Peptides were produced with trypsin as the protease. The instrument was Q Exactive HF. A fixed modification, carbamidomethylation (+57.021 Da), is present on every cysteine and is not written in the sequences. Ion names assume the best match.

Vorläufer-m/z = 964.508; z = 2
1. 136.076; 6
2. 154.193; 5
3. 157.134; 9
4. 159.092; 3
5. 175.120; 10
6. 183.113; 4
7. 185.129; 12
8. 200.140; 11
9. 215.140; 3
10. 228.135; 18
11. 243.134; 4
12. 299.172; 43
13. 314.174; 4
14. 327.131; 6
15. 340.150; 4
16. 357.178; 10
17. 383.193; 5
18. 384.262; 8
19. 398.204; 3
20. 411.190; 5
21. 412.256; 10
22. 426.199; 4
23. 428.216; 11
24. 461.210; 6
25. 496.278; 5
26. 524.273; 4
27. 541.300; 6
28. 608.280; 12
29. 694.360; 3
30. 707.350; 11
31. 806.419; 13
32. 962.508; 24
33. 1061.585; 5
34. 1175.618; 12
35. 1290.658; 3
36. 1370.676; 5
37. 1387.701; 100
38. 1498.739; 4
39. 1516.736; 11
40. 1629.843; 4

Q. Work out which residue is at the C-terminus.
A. It is arginine (R).

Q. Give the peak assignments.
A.
y1 +R	175.120
y4 +GND	461.210
y5 +F	608.280
y6 +V	707.350
y7 +V	806.419
y9 +GV	962.508
y10 +V	1061.585
y11 +N	1175.618
y12 +D	1290.658
y13 +P	1387.701
y13++	694.360
y14 +E	1516.736
b2 +AL	185.129
b3 +N	299.172
b4 +L	412.256
b5 +E	541.300
y13-NH3	1370.676
y14-H2O	1498.739
b5-NH3	524.273
a2	157.134
a4	384.262
int. LN-CO	200.140
int. LE-CO	215.140
int. LN	228.135
int. LE	243.134
int. PDN	327.131
int. NLE	357.178
int. PDNV	426.199

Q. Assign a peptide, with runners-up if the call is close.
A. ALNLEPDNVGVVVFGNDR
Est. probability: 99%

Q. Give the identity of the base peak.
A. The ion at m/z 1387.701 is y13, corresponding to the last 13 residues (PDNVGVVVFGNDR), charge 1+.